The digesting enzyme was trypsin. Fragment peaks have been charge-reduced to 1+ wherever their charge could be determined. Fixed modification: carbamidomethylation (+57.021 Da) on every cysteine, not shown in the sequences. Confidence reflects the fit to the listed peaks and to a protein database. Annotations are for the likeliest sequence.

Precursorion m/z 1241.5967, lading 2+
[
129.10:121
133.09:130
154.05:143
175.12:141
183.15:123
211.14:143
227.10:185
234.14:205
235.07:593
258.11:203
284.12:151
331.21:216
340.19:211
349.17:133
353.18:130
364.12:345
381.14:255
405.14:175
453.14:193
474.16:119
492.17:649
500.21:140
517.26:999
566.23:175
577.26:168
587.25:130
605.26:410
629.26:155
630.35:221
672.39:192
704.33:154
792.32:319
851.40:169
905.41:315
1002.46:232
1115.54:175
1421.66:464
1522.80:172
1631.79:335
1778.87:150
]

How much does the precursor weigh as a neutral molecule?
The calculation (m/z − 1.00728) × 2 returns 2481.179 Da.

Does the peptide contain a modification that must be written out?
Yes, the peptide bears oxidation on M2.

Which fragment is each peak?
234.14 -> y2, 349.17 -> y3, 517.26 -> y5, 630.35 -> y6, 1421.66 -> y12, 1631.79 -> y14, 1778.87 -> y15, 235.07 -> b2, 364.12 -> b3, 492.17 -> b4, 605.26 -> b5, 704.33 -> b6, 851.40 -> b7, 129.10 -> y1-H2O, 474.16 -> b4-H2O, 587.25 -> b5-H2O, 577.26 -> a5, 183.15 -> int. PI-CO, 211.14 -> int. PI, 227.10 -> int. PE, 258.11 -> int. EQ, 284.12 -> int. PAD, 340.19 -> int. IPE, 405.14 -> int. M[Oxidation]EQ, 453.14 -> int. CEY, 500.21 -> int. PEIC, 566.23 -> int. ICEY, 629.26 -> int. PEICE, 792.32 -> int. PEICEY

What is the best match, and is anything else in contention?
1) SM[Oxidation]EQIVFPIPEICEYLPADSK: firm

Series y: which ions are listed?
y2, y3, y5, y6, y12, y14 and y15.

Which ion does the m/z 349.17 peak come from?
Assignment for m/z 349.17: y3, i.e. the last 3 residues (DSK), charge 1+.